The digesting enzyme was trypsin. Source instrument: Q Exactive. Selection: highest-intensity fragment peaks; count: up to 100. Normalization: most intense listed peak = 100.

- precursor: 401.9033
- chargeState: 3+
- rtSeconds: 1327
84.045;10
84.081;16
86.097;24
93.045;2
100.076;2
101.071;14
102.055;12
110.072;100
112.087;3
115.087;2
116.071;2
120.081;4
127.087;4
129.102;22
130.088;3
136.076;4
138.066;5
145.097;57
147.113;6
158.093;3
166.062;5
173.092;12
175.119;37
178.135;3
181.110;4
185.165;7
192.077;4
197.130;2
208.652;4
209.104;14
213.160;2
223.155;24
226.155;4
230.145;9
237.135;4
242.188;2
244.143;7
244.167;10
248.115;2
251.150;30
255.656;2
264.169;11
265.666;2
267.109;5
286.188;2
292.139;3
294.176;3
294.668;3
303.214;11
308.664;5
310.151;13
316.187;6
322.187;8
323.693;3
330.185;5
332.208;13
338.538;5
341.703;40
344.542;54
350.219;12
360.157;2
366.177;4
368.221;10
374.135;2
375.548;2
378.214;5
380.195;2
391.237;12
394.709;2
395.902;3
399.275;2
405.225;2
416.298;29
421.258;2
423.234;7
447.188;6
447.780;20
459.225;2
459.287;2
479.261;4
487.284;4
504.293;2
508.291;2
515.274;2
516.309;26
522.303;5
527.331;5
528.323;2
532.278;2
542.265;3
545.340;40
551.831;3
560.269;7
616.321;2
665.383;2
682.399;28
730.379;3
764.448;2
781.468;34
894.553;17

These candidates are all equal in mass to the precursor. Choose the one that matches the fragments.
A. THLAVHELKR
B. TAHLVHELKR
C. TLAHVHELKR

B, i.e. TAHLVHELKR. How many b and y ions does each candidate match? 14 for A, 19 for B and 14 for C.

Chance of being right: 0.99
Fragment annotation: 84.05 (immonium E-H2O), 84.08 (immonium K-NH3), 86.10 (immonium L/I), 102.06 (immonium E), 110.07 (immonium H), 112.09 (immonium R-NH3), 145.10 (a2), 158.09 (y1-NH3), 173.09 (b2), 175.12 (y1), 181.11 (AH-CO internal), 185.17 (LV-CO internal), 208.65 (y3 2+), 209.10 (AH internal), 213.16 (LV internal), 223.16 (HL-CO internal), 237.14 (VH internal), 242.19 (LK internal), 251.15 (HL internal), 264.17 (y4-H2O 2+), 267.11 (HE internal), 286.19 (y2-NH3), 292.14 (b3-H2O), 303.21 (y2), 310.15 (b3), 322.19 (AHL internal), 330.19 (b6 2+), 341.70 (y5 2+), 344.54 (y8 3+), 350.22 (HLV internal), 366.18 (VHE internal), 368.22 (y9 3+), 380.20 (HEL internal), 391.24 (y6 2+), 394.71 (b7 2+), 395.90 (precursor-H2O 3+), 399.28 (y3-NH3), 405.23 (b4-H2O), 416.30 (y3), 421.26 (AHLV internal), 423.23 (b4), 447.78 (y7 2+), 479.26 (LVHE internal), 504.29 (b5-H2O), 508.29 (HELK internal), 516.31 (y8 2+), 522.30 (b5), 527.33 (y4-H2O), 545.34 (y4), 551.83 (y9 2+), 682.40 (y5), 764.45 (y6-NH3), 781.47 (y6), 894.55 (y7)